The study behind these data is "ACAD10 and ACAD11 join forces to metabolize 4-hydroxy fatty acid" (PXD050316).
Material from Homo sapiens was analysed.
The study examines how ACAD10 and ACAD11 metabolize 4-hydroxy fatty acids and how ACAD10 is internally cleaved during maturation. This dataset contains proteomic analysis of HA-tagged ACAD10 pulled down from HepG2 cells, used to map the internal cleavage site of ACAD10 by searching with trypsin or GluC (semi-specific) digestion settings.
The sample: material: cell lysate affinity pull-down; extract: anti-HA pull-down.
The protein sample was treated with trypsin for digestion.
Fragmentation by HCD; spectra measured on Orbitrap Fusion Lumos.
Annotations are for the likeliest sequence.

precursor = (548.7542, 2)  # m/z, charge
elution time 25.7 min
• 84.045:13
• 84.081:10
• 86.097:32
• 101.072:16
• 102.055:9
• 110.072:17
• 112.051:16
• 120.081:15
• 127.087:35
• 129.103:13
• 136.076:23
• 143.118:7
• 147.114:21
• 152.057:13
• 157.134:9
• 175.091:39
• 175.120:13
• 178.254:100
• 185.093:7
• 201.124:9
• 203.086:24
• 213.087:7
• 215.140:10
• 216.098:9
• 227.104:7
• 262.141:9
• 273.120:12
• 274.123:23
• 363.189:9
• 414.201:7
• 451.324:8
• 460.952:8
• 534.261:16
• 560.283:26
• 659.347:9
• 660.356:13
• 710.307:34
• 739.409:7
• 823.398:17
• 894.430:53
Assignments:
  147.114 y1
  262.141 y2
  363.189 y3
  710.307 y6
  823.398 y7
  894.430 y8
  203.086 b2
  274.123 b3
  129.103 y1-H2O
  175.091 a2
  84.045 imm E-H2O
  84.081 imm K-NH3
  86.097 imm L/I
  102.055 imm E
Leading candidate: AMAISEMTDK
How sure: 99%
Alternative assignments: none
Precursor error: -0.2 ppm | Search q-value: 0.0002 | Protein's organism: Homo sapiens | Measured neutral mass: 1095.494 Da | Specificity: one end was not made by the enzyme | Order not fixed by the main ion series: A1-M2, S5-M7